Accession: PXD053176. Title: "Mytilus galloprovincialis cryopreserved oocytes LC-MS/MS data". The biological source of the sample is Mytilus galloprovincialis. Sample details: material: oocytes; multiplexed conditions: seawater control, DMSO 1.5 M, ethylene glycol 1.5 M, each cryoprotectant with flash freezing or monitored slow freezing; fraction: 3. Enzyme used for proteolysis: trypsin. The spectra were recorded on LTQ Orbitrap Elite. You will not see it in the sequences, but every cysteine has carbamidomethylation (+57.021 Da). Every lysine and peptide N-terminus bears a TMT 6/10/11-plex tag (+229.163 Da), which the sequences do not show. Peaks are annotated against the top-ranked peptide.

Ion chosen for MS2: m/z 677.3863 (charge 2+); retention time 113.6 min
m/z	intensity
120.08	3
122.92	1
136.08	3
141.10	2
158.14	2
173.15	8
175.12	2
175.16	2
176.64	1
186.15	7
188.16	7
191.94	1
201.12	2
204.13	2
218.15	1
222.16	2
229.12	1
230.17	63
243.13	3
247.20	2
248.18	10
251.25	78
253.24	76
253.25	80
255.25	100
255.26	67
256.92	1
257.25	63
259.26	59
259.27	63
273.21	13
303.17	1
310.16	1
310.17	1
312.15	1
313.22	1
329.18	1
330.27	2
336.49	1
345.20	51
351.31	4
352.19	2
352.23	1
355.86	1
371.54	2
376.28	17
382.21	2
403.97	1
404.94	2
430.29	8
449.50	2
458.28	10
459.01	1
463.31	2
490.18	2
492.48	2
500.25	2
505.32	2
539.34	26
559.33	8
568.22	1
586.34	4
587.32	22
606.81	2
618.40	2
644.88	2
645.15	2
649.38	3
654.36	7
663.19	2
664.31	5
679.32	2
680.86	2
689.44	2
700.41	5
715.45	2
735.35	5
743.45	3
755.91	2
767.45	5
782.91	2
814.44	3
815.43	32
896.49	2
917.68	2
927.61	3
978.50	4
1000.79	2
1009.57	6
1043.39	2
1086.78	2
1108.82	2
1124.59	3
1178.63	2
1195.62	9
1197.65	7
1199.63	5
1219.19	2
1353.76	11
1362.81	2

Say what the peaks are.
- y1, 376.28
- y2, 539.34
- y3, 654.36
- y4, 767.45
- y5, 896.49
- y6, 1009.57
- b1, 345.20
- b2, 458.28
- b3, 587.32
- b4, 700.41
- b5, 815.43
- b6, 978.50
- a2, 430.29
- a3, 559.33
- precursor, 1353.76
- Y immonium, 136.08
- whole tag, 230.17

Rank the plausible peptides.
DLQ[Deamidated]LDYK
Assignment confidence: secure, 99%
Other possibilities: none close

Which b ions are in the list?
b1, b2, b3, b4, b5 and b6.

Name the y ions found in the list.
y1, y2, y3, y4, y5 and y6.

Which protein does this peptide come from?
VWFD domain-containing protein (MGAL_10B092382A, A0A8B6HNF8), residues 2048 to 2054; the same sequence is also encoded elsewhere (other genes: 2).

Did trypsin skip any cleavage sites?
Missed cleavages: none.